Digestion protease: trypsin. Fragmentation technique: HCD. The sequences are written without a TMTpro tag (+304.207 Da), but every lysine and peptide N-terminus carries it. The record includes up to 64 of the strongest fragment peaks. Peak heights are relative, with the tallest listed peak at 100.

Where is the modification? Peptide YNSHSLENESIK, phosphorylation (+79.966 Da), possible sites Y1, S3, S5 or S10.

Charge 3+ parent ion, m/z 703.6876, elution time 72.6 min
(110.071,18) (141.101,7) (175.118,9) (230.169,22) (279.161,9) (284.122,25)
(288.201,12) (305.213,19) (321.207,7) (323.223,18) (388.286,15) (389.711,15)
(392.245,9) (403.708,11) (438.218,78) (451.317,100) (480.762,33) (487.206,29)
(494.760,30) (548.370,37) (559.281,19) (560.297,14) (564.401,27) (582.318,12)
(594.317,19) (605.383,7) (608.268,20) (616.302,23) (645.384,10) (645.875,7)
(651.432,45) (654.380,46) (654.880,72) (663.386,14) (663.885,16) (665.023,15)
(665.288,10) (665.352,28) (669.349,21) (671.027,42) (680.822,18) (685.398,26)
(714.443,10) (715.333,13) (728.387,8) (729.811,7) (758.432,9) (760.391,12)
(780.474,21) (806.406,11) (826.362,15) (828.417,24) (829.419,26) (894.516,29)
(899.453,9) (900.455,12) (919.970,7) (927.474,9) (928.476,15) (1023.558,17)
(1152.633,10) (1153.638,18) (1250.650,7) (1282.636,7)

S5 is the site: YNSHS(+79.97)LENESIK. ion(s): b4^2 at 403.708, b3 at 669.349 and b4 at 806.406 | fits: S5 | does not fit: S3. The observation of b2 at 582.318, b3 at 669.349 and b4 at 806.406 is consistent with S5 and inconsistent with Y1. A fit to b5^2 at 487.206, y3 at 651.432 and y5 at 894.516 is obtained with S5 and not with S10.

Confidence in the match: almost certain, 99%
Interpreted peaks: 451.32 is y1, 438.22 is b5-98^2, 651.43 is y3, 671.03 is parent-98^3, 494.76 is b6-98^2, 894.52 is y5, 487.21 is b5^2, 564.40 is y2, 616.30 is b8-98^2, 780.47 is y4, 669.35 is b3, 608.27 is b7^2, 305.21 is intact tag, 559.28 is b7-98^2, 110.07 is immonium H, 680.82 is b9-98^2, 1023.56 is y6, 582.32 is b2, 806.41 is b4, 403.71 is b4^2, 665.29 is b8^2, 729.81 is b9^2